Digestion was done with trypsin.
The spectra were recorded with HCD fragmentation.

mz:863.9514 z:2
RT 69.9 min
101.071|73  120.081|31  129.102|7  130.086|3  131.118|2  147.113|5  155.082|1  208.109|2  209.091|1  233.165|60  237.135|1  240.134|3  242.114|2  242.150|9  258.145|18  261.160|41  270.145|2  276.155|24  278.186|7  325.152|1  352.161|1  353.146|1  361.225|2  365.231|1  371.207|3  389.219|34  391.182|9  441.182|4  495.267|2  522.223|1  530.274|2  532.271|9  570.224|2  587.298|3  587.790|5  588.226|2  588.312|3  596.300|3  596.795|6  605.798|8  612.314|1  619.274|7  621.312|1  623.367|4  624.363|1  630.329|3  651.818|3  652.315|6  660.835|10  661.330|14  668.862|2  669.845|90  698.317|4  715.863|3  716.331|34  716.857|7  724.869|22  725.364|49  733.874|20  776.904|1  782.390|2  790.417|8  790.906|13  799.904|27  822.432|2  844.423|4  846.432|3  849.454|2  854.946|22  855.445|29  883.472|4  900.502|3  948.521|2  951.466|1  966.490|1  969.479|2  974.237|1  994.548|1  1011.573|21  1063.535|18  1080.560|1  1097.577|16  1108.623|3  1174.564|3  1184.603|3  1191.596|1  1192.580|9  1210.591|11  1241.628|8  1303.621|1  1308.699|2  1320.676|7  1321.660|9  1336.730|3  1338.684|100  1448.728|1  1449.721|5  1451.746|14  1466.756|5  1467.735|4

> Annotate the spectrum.
147.113: y1 +K
276.155: y2 +E
391.182: y3 +D
522.223: y4 +M
619.274: y5 +P
716.331: y6 +P
844.423: y7 +K
1097.577: y9 +PR
1184.603: y10 +S
1241.628: y11 +G
1338.684: y12 +P
669.845: y12^2
733.874: y13^2 +Q
790.417: y14^2 +L
261.160: b2 +FL
389.219: b3 +Q
630.329: b6 +PGS
883.472: b8 +PR
1011.573: b9 +K
1108.623: b10 +P
1336.730: b12 +PM
668.862: b12^2
1451.746: b13 +D
129.102: y1-H2O
130.086: y1-NH3
258.145: y2-H2O
698.317: y6-H2O
1080.560: y9-NH3
1320.676: y12-H2O
1321.660: y12-NH3
660.835: y12-H2O^2
661.330: y12-NH3^2
1448.728: y13-H2O
1449.721: y13-NH3
724.869: y13-H2O^2
725.364: y13-NH3^2
371.207: b3-H2O
612.314: b6-H2O
994.548: b9-NH3
782.390: b14-NH3^2
233.165: a2
361.225: a3
854.946: p-H2O^2
855.445: p-NH3^2
155.082: int PG
242.114: int PGS
242.150: int LQ
441.182: int PPMD
495.267: int PGSPR
570.224: int PPMDE
101.071: imm Q
120.081: imm F

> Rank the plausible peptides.
FLQPGSPRKPPMDEK
Confidence: 99%

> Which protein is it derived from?
Glutathione S-transferase A1 (GSTA1, P08263), residues 197 to 211 (not unique: other genes encoding it, 1).